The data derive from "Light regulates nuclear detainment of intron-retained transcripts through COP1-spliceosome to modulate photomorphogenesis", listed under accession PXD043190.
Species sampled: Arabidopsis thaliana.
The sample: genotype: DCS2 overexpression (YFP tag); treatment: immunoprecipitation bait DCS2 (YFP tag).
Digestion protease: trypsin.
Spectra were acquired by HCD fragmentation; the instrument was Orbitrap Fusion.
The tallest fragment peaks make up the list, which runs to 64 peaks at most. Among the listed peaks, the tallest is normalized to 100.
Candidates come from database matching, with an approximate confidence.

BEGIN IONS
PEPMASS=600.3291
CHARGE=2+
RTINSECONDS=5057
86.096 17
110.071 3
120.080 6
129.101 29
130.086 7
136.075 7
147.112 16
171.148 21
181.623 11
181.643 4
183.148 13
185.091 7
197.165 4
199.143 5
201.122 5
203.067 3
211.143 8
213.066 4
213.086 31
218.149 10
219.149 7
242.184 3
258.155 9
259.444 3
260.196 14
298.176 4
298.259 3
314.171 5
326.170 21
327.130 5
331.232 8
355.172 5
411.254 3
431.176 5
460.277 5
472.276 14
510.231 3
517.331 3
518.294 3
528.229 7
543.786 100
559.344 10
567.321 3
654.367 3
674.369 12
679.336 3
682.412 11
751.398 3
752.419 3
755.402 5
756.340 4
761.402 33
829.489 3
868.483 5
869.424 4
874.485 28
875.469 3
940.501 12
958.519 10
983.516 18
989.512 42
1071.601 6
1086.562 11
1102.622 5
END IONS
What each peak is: 147.112 = y(1) +K | 218.149 = y(2) +A | 331.232 = y(3) +L | 460.277 = y(4) +E | 559.344 = y(5) +V | 674.369 = y(6) +D | 761.402 = y(7) +S | 874.485 = y(8) +L | 989.512 = y(9) +D | 1086.562 = y(10) +P | 543.786 = y(10)++ | 211.143 = b(2) +LP | 326.170 = b(3) +D | 869.424 = b(8) | 129.101 = y(1)-H2O | 130.086 = y(1)-NH3 | 201.122 = y(2)-NH3 | 183.148 = a(2) | 298.176 = a(3) | 185.091 = int PD-CO | 203.067 = int SD | 213.086 = int PD | 314.171 = int ELA | 431.176 = int DLSD | 528.229 = int PDLSD | 86.096 = L/I immonium
Best candidate: LPDLSDVELAK
Certainty: almost certain, 99%
Not ruled out: none found
Modifications: none; Monoisotopic mass: 1198.6445 Da; Cleavages seen: 10 of 10; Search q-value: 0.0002; Measured neutral mass: 1198.644 Da